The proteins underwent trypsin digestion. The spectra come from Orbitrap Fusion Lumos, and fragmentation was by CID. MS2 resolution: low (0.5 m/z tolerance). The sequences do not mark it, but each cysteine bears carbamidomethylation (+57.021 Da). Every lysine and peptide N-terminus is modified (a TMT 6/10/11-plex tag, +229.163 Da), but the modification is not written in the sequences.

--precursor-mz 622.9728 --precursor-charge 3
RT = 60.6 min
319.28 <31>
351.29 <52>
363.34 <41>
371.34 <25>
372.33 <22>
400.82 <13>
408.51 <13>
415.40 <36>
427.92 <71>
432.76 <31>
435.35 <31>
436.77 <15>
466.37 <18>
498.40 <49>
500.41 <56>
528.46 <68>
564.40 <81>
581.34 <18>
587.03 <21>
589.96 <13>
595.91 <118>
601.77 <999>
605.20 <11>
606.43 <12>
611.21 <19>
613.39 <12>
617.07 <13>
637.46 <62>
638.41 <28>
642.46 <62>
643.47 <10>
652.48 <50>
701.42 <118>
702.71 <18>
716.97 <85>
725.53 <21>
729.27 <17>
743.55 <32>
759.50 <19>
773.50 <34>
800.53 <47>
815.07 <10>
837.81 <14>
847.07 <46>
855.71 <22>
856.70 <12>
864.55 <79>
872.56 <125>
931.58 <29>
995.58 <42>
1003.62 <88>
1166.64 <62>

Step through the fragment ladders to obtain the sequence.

For precursor m/z 622.9728 and charge 3+: neutral mass 1865.897 Da.

The y-ion series, read from the C-terminus, with a start of 19.018 (water plus a proton):
y ion 435.35: +416.33 = a gap, not read here
y ion 564.40: +129.05 = E
y ion 701.42: +137.02 = H
y ion 864.55: +163.13 = Y
y ion 995.58: +131.03 = M
Beyond the last y ion, up to the whole peptide (MH+): 871.32 = a gap, not read here

The b series goes from the N-terminus, and its starting value is a proton (1.007):
b2 415.40: +414.39 = possibly A + N, or G + Q, after taking off the terminal +229.16
b3 528.46: +113.06 = L/I
b4 642.46: +114.00 = N
b5 743.55: +101.09 = T
b6 872.56: +129.01 = E
b7 1003.62: +131.06 = M
b8 1166.64: +163.02 = Y

The steps fix (414.39 Da)LNTEMYHE(416.33 Da), where a mass stands for residues that they leave open. L = Leu or Ile.

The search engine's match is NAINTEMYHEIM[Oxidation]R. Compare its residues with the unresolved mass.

414.39: [TMT6plex]-NA, 414.243 by calculation
416.33: IM[Oxidation]R, 416.221 by calculation
The whole peptide comes to 1865.897 Da, against 1865.897 measured.

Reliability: 0.99
Peak labels: 872.56 (b6), 701.42 (y5), 1003.62 (b7), 716.97 (b10(2+)), 564.40 (y4), 864.55 (y6), 427.92 (b6-H2O(2+)), 528.46 (b3), 1166.64 (b8), 642.46 (b4), 500.41 (a3), 351.29 (y5(2+)), 652.48 (b9(2+)), 498.40 (y7(2+)), 847.07 (b12(2+)), 995.58 (y7), 415.40 (b2), 773.50 (b11(2+)), 743.55 (b5), 435.35 (y3), 432.76 (y6(2+)), 725.53 (b5-H2O), 643.47 (b4+i)